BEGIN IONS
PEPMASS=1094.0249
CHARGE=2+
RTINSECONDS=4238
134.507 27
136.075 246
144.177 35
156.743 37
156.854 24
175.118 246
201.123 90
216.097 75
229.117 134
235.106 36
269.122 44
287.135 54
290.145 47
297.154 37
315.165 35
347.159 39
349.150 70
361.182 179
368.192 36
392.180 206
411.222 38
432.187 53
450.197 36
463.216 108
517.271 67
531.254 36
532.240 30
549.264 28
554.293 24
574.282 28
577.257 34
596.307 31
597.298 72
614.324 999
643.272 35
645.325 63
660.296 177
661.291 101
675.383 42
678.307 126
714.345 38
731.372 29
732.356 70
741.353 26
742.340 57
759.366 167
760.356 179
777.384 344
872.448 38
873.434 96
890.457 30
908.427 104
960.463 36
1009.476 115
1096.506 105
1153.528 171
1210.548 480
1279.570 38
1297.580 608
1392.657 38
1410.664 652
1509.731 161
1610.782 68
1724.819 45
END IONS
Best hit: DLYANTALSGGTTMYPGIADR (prob. 0.90)
Mods: none | Chemical formula: C94H147N25O33S | Calculated mass: 2186.0314 Da | Precursor mass error: +1.8 ppm | Intensity explained: 29% | Cleavages seen: 8 of 20 | Precursor neutral mass: 2186.035 Da
Interpreted peaks:
ion	m/z
y1 +R	175.118
y2 +D	290.145
y3 +A	361.182
y15	1509.731
y16 +T	1610.782
y17 +N	1724.819
b2 +DL	229.117
b3 +Y	392.180
b4 +A	463.216
b5 +N	577.257
b6 +T	678.307
b6-H2O	660.296
a2	201.123
a5	549.264
int GGT	216.097
int ANT-H2O	269.122
int ANT	287.135
int LSGG	315.165
int YAN	349.150
int YANT	450.197
Imm-Y	136.075

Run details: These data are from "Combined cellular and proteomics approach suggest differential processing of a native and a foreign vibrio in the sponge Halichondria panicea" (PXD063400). The proteins underwent trypsin digestion. Mass spectrometer: Q Exactive Plus. Fragmentation method: HCD.